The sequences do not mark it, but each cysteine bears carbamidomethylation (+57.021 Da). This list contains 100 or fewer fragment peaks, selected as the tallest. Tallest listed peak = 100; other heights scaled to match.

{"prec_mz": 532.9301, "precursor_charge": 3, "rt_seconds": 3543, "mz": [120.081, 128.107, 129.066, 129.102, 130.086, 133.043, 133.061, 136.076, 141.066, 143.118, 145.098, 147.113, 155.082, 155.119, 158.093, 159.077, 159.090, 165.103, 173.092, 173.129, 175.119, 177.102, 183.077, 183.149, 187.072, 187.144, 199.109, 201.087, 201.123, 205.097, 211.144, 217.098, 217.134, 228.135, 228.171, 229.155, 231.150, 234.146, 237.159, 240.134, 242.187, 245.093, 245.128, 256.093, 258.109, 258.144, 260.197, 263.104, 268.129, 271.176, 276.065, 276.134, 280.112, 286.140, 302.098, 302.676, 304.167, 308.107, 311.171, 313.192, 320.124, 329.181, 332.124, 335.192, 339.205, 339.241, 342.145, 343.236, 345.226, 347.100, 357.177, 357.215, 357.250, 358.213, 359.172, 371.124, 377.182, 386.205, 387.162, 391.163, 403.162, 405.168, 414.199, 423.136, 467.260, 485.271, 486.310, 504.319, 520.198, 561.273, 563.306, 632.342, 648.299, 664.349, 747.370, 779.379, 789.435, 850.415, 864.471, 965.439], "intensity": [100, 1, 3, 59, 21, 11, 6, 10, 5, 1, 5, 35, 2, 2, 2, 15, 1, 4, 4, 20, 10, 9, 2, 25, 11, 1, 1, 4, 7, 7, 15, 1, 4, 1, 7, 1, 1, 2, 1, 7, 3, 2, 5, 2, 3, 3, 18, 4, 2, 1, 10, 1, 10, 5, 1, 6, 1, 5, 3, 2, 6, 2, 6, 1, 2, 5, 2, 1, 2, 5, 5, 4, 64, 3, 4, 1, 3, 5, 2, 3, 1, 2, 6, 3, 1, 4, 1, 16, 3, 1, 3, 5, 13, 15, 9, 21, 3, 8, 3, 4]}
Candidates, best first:
1. VKEAGFDADCFPLK - 0.99
Mods: only the fixed ones | Bonds covered: 11 of 13 | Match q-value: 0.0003 | Organism: Treponema denticola | Precursor neutral mass: 1595.768 Da | Order taken from the database: V1-K2, A4-G5
Annotated peaks: imm F = 120.081 | y3 = 357.250 | y1-H2O = 129.102 | y1 = 147.113 | y1-NH3 = 130.086 | y6 = 779.379 | y2 = 260.197 | y4 = 504.319 | y5 = 664.349 | DA-CO internal = 159.077 | b2-NH3 = 211.144 | imm C(cam) = 133.043 | DA internal = 187.072 | DC internal = 276.065 | CF-CO internal = 280.112 | GF-CO internal = 177.102 | b7 = 747.370 | y7 = 850.415 | GF internal = 205.097 | KE-H2O internal = 240.134 | b2 = 228.171 | GFD internal = 320.124 | FP internal = 245.128 | y3-H2O = 339.241 | ADC internal = 347.100 | KEAG internal = 386.205 | b6 = 632.342 | CF internal = 308.107 | y8 = 965.439 | FD internal = 263.104 | b5 = 485.271 | EA-CO internal = 173.092 | b3 = 357.215 | FP-CO internal = 217.134 | EA internal = 201.087 | AGFD internal = 391.163 | EAG internal = 258.109 | y2-H2O = 242.187 | FPL internal = 358.213 | DCF internal = 423.136 | KEA-H2O internal = 311.171 | KE internal = 258.144 | AG internal = 129.066 | b3-H2O = 339.205 | KEA internal = 329.181 | EA-H2O internal = 183.077 | AGF internal = 276.134 | y4-H2O = 486.310 | DAD internal = 302.098 | b5-H2O = 467.260

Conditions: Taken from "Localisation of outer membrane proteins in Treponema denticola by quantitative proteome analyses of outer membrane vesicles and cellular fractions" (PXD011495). The material is from Treponema denticola ATCC 35405. Experimental condition: strain: ATCC 35405. Proteolytic enzyme: trypsin. Spectra were acquired by HCD fragmentation; the instrument was Q Exactive.